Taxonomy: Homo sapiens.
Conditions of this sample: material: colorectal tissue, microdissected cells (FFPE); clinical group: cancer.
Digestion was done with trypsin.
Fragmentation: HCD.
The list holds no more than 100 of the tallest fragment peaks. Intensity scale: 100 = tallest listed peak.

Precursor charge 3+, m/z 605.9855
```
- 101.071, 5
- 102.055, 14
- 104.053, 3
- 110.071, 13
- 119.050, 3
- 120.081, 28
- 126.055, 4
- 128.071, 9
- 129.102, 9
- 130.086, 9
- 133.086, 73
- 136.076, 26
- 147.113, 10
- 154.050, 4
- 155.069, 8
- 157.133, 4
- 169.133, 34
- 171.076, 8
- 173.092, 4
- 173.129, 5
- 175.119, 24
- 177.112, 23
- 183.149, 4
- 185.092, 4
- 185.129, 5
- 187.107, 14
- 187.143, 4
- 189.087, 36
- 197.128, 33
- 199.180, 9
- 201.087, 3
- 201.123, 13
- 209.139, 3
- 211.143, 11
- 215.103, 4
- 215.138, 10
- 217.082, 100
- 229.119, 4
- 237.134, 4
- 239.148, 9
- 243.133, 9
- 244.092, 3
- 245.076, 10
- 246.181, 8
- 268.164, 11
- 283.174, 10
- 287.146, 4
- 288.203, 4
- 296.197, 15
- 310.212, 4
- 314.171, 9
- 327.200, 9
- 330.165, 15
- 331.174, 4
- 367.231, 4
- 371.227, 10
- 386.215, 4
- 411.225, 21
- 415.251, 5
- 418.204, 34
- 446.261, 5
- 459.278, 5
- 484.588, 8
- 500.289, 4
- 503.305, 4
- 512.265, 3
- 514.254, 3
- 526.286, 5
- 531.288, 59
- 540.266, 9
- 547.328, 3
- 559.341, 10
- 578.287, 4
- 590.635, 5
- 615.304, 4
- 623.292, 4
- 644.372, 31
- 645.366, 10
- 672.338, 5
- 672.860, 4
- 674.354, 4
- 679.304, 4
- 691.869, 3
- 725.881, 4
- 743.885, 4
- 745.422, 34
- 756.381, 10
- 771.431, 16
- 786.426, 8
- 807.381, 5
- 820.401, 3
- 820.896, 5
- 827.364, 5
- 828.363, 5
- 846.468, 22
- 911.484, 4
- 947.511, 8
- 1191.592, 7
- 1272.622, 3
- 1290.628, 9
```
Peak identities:
175.119: y1 +R
418.204: y3 +NE
531.288: y4 +L
644.372: y5 +L
745.422: y6 +T
846.468: y7 +T
947.511: y8 +T
1191.592: y10 +DE
743.885: y13^2 +PVV
217.082: b2 +SE
330.165: b3 +L
526.286: b5 +PV
189.087: a2
296.197: internal PVV
310.212: internal LPV
314.171: internal VVD
411.225: internal PVVD
540.266: internal PVVDE
102.055: immonium E
Candidate: SELPVVDETTTLLNER, near certain
Modifications: none | Mass error: +4.7 ppm | Backbone bonds with an ion: 11 of 15 | Protein: Metal transporter CNNM4 (CNNM4, Q6P4Q7) | Residues: 747-762 | Protein's organism: Homo sapiens | Order taken from the database: S1-E2, P4-V5, D7-E8, N14-E15